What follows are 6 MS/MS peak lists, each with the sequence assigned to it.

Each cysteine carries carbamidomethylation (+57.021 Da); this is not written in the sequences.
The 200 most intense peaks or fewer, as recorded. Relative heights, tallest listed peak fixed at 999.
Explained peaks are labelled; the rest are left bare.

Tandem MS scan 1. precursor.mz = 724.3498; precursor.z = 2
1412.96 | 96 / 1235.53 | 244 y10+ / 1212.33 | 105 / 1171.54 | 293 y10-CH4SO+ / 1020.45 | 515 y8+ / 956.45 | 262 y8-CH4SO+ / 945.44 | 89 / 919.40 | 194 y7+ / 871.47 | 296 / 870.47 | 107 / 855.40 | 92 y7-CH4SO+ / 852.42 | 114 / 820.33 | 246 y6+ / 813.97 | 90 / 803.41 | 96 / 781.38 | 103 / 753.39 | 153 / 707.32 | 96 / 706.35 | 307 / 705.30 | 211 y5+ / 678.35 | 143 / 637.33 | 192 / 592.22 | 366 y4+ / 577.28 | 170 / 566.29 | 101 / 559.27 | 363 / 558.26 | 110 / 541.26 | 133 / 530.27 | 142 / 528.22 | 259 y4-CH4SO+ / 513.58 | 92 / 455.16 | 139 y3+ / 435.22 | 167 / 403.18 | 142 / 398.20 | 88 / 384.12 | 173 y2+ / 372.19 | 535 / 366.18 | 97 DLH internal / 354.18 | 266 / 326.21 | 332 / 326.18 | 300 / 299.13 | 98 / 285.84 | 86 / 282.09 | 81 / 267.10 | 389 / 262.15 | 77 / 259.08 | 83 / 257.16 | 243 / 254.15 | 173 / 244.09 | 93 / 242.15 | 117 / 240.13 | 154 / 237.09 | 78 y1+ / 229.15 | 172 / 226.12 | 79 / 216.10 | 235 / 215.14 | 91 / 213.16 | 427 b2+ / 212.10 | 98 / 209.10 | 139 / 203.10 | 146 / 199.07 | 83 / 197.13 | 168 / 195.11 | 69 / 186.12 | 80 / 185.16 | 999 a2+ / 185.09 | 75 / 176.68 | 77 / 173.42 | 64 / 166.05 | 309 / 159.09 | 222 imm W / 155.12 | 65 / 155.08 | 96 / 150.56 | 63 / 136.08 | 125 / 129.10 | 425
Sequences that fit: {"LVSQTVDLHAM(+15.99)W(+31.99)": "good, 90%"}
Backbone bonds with an ion: 9 of 11
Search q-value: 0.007

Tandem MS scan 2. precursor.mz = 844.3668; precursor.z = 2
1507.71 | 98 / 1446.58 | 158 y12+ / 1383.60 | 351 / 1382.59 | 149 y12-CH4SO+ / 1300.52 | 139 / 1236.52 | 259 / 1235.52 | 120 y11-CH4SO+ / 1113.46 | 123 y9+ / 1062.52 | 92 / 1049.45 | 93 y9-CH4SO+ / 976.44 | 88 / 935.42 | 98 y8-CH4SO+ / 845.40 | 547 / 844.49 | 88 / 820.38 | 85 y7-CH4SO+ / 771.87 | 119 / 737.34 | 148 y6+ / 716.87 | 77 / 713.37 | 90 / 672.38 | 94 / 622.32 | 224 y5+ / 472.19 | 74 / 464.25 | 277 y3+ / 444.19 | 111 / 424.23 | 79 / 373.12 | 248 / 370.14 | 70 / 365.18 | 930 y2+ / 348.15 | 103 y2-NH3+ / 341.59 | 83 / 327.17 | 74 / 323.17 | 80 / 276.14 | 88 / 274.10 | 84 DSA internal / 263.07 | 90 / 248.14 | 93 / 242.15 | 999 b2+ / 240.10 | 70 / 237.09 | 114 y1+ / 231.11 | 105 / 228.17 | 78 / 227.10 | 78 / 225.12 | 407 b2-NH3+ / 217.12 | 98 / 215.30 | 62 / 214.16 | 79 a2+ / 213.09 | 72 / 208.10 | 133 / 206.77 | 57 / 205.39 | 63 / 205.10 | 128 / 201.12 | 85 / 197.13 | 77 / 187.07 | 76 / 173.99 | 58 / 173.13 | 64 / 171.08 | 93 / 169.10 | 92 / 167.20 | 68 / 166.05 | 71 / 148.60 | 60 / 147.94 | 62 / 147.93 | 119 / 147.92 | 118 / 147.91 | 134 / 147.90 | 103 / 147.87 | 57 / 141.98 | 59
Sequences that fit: {"IQFGENDM(+15.99)DSAVKW(+31.99)": "good, 90%"}
Backbone bonds with an ion: 7 of 13
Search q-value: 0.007

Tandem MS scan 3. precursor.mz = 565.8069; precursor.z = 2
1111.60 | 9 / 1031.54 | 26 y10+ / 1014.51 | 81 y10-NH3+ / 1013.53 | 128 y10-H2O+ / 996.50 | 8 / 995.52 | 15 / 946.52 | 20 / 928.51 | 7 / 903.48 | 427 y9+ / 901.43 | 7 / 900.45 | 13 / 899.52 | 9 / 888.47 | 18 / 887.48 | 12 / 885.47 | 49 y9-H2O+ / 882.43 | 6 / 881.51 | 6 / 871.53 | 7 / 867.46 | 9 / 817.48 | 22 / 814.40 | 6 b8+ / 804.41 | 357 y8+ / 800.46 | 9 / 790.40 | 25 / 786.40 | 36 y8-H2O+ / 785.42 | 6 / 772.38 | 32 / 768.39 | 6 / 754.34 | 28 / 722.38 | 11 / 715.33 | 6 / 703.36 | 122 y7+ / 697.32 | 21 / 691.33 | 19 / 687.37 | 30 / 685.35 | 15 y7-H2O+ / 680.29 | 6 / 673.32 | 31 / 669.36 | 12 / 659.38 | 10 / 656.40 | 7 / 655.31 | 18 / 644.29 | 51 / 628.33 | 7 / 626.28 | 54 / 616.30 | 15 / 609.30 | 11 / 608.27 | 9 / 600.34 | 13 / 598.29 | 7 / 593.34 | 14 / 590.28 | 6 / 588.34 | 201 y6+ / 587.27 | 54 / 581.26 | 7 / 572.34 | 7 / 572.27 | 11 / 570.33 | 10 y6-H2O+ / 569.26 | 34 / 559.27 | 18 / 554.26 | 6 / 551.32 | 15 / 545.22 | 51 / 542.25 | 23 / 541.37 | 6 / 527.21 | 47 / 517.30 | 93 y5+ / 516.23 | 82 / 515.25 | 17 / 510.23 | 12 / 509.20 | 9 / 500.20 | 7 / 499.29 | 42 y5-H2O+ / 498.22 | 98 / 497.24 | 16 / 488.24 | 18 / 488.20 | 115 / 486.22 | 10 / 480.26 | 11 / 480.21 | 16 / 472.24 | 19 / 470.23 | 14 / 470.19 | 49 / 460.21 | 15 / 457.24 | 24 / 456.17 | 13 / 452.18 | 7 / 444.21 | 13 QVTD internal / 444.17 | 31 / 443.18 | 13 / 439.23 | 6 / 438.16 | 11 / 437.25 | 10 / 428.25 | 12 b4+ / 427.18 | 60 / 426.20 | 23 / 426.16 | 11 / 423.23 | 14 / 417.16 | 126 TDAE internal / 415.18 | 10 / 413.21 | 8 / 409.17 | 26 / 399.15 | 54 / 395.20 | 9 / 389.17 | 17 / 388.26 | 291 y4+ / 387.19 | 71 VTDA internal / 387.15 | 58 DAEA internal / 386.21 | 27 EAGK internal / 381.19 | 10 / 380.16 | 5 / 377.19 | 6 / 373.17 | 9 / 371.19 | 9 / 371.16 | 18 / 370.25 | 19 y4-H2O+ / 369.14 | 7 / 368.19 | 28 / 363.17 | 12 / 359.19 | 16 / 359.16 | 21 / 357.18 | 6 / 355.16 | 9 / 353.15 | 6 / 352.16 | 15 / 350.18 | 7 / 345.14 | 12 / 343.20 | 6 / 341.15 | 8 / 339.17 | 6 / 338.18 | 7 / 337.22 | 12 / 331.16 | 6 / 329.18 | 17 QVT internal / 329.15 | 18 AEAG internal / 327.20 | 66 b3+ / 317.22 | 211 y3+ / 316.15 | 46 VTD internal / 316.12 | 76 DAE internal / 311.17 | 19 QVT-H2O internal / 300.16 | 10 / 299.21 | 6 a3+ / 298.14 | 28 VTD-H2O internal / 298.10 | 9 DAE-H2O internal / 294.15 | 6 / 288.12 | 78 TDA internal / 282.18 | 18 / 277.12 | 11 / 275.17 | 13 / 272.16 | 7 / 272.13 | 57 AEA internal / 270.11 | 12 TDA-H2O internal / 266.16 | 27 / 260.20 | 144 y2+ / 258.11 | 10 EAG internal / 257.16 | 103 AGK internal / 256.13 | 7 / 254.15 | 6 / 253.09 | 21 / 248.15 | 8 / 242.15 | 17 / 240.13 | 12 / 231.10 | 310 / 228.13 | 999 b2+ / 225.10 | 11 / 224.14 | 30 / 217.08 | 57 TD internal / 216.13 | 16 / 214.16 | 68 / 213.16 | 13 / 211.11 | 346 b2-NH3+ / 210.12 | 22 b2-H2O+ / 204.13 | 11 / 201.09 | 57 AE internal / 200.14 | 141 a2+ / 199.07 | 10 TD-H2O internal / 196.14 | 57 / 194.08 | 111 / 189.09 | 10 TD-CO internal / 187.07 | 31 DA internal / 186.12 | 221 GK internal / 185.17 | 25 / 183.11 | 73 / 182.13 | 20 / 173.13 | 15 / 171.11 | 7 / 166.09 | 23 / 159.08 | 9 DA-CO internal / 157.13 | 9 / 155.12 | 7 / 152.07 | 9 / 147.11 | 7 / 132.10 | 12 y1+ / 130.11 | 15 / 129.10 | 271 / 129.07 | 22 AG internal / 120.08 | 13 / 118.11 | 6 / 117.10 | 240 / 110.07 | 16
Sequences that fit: {"VQVTDAEAGKL": "firm, 99%"}
Backbone bonds with an ion: 10 of 10
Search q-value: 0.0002
Termini: one end was not made by the enzyme

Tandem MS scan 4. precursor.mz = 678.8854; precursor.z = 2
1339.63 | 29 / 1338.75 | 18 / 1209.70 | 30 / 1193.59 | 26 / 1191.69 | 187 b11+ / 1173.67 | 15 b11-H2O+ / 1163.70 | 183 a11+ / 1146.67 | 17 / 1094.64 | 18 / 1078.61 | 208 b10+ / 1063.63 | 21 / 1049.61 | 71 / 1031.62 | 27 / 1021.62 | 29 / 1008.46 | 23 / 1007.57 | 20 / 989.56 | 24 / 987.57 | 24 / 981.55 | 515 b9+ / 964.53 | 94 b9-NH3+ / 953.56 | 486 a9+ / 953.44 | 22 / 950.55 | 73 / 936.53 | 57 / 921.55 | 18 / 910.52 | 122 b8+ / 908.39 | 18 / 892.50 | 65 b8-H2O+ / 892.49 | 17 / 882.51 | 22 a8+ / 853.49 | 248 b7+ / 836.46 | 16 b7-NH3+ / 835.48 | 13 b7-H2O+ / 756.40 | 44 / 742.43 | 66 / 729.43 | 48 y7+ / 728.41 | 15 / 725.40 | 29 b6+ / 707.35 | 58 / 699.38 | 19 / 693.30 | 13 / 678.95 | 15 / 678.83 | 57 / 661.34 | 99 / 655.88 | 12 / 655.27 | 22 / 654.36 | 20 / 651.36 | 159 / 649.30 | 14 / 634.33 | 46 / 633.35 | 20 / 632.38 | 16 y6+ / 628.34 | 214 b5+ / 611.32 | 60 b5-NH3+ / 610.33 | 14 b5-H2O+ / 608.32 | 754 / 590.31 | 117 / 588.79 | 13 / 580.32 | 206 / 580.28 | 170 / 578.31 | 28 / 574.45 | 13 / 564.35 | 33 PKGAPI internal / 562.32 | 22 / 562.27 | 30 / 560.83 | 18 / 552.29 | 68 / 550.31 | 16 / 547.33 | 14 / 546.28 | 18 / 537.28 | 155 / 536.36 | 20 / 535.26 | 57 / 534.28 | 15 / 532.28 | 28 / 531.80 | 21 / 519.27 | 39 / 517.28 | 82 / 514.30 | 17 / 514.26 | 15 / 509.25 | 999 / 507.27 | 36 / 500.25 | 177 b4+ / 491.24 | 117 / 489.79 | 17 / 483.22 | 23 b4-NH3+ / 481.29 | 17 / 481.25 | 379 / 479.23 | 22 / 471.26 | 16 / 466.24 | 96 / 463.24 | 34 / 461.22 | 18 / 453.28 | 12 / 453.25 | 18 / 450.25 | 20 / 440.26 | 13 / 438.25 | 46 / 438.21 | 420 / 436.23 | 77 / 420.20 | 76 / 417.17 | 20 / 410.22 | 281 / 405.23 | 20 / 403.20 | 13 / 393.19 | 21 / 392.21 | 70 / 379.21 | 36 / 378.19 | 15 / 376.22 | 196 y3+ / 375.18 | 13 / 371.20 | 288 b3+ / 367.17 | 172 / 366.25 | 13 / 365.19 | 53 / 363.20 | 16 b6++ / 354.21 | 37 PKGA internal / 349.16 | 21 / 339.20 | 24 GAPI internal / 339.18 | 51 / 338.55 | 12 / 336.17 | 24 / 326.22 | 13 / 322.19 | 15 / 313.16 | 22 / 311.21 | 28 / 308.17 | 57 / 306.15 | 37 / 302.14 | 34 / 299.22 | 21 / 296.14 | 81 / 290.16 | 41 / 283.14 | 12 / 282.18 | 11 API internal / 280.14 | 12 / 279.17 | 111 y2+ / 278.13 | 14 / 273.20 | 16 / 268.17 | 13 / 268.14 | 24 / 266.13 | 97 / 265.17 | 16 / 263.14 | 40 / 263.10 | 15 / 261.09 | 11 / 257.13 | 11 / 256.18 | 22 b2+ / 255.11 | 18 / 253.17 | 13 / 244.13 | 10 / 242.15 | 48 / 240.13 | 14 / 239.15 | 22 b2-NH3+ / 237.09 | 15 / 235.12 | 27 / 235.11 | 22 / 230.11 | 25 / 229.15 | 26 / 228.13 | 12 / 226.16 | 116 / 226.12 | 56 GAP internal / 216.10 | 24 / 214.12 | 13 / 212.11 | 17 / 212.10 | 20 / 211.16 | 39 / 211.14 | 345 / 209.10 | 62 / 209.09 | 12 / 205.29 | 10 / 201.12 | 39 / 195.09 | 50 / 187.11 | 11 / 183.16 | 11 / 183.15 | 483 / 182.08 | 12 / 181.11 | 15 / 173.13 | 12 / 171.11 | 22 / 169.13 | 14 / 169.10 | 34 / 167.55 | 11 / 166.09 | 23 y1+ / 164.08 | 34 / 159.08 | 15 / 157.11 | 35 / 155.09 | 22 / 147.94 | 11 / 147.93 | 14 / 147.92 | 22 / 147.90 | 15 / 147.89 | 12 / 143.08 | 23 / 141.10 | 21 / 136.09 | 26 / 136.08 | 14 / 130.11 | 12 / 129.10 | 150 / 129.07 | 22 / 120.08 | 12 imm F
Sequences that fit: {"RVDEKPKGAPIF": "firm, 99%"}
Backbone bonds with an ion: 10 of 11
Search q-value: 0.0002
Termini: one end was not made by the enzyme

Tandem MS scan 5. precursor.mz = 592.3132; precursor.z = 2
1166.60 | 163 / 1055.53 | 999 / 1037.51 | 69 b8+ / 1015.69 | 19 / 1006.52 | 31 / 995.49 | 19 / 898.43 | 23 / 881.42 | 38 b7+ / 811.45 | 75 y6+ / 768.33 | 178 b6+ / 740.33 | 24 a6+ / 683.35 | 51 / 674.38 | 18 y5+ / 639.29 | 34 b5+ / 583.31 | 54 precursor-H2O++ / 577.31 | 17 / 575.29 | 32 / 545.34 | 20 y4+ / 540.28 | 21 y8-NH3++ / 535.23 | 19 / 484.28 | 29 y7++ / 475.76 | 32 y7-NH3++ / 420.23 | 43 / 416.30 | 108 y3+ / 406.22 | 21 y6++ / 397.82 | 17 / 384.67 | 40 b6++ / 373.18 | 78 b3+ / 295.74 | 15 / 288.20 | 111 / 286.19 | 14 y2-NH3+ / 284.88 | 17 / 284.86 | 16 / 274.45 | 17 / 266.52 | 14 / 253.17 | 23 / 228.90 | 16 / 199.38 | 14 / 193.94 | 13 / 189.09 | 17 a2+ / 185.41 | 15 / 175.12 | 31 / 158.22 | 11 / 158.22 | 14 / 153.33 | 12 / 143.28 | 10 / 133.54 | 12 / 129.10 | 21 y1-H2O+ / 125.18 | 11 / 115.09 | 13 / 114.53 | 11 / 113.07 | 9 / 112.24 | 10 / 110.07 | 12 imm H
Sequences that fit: {"SERHEEIRK": "firm, 99%"}
Backbone bonds with an ion: 7 of 8
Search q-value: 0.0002
Termini: one end was not made by the enzyme

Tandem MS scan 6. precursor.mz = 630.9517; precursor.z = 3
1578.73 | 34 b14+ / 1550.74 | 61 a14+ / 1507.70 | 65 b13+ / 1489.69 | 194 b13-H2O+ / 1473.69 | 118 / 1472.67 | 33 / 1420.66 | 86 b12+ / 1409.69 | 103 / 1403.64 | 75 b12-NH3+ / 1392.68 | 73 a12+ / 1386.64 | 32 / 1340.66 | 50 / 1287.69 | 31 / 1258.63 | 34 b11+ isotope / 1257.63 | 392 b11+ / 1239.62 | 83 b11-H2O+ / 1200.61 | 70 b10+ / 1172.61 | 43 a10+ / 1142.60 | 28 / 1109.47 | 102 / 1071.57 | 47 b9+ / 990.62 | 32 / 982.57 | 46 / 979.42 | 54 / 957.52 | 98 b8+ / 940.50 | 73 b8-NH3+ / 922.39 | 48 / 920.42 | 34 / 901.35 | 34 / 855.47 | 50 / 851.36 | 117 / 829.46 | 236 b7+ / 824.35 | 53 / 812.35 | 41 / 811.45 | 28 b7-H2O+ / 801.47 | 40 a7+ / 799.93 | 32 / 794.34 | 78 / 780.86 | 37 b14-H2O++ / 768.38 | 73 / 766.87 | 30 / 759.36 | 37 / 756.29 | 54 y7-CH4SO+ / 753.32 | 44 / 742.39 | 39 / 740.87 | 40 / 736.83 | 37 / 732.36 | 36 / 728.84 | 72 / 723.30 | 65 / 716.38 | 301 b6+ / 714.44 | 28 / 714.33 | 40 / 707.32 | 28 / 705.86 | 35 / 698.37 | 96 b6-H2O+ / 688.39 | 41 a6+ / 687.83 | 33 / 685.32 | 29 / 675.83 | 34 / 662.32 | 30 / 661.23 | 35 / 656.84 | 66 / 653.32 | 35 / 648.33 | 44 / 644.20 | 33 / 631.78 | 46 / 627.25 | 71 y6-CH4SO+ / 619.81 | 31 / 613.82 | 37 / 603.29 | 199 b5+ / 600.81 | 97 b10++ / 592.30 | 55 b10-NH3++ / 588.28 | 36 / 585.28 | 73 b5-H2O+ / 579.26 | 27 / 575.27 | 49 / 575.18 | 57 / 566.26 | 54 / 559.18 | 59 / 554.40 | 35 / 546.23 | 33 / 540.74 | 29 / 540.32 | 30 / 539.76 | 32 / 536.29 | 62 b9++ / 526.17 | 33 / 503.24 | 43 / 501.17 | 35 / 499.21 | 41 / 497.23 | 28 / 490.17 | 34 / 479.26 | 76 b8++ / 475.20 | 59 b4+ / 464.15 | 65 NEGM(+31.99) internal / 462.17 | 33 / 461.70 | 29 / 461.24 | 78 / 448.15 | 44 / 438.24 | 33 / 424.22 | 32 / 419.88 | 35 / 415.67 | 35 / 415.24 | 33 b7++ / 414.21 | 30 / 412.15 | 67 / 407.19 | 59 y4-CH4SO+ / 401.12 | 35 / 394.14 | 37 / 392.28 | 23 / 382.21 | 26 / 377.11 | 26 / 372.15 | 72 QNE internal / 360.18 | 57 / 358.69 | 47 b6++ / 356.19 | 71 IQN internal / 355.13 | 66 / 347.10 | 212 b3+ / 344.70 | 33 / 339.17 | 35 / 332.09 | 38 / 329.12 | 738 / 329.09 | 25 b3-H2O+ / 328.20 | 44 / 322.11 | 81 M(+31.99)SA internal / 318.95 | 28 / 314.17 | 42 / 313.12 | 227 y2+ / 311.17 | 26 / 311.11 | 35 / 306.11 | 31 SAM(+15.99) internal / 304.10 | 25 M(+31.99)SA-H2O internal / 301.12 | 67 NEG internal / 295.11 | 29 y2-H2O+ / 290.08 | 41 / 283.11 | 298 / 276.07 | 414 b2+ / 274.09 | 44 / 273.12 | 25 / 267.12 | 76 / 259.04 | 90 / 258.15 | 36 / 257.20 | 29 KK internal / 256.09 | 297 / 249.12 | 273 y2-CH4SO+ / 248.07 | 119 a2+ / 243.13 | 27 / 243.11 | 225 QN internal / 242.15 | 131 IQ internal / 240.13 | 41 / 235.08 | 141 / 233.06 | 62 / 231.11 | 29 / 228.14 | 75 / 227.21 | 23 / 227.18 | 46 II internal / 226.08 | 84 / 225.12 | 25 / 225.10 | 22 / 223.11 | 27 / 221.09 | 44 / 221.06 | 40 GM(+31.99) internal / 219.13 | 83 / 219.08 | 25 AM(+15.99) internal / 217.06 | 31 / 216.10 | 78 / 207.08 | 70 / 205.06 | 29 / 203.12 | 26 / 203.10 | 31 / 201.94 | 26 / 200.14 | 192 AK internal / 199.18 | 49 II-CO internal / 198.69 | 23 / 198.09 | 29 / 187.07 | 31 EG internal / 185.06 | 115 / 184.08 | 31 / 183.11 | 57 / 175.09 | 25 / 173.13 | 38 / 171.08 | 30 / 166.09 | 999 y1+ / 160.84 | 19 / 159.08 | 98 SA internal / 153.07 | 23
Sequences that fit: {"DCAKKIIQNEGM(+31.99)SAM(+15.99)F": "good, 90%"}
Backbone bonds with an ion: 14 of 15
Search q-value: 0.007

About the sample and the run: Derived from Caenorhabditis elegans. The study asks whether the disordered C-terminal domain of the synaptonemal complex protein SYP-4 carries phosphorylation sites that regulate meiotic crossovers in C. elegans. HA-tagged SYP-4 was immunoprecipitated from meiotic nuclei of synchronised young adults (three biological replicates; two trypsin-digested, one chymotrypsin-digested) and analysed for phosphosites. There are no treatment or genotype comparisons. Protein digestion was performed with chymotrypsin.